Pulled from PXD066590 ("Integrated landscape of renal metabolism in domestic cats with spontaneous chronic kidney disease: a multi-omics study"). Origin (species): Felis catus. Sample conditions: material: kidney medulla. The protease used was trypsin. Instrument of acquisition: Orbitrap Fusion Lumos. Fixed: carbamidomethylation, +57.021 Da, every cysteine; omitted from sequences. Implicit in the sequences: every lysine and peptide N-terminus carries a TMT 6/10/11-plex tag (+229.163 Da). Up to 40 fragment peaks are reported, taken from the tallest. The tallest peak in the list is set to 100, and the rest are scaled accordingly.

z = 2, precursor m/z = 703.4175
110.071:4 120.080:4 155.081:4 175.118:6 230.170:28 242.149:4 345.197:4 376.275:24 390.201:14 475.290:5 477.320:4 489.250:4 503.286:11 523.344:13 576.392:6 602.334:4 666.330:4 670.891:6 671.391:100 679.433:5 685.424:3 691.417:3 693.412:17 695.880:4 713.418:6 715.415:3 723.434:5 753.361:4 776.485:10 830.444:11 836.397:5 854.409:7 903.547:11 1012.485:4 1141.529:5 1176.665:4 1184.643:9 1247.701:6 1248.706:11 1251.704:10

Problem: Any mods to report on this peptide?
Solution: None.

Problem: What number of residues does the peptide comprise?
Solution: Peptide length = 9 residues.

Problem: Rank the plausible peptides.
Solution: DGSLIDSIK (confidence 99%)

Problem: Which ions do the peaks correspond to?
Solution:
* 230.170 = whole tag
* 345.197 = b1
* 376.275 = y1
* 489.250 = b3
* 576.392 = y3
* 602.334 = b4
* 691.417 = y4
* 715.415 = b5
* 830.444 = b6

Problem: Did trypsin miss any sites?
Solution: No missed cleavages.

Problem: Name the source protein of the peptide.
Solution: PDZ domain-containing protein (GIPC2, A0ABI7XIZ9), residues 146 to 154.

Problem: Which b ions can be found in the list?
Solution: b1, b3, b4, b5 and b6.

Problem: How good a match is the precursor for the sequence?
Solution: Error -1.8 ppm vs. calculated m/z 703.4188.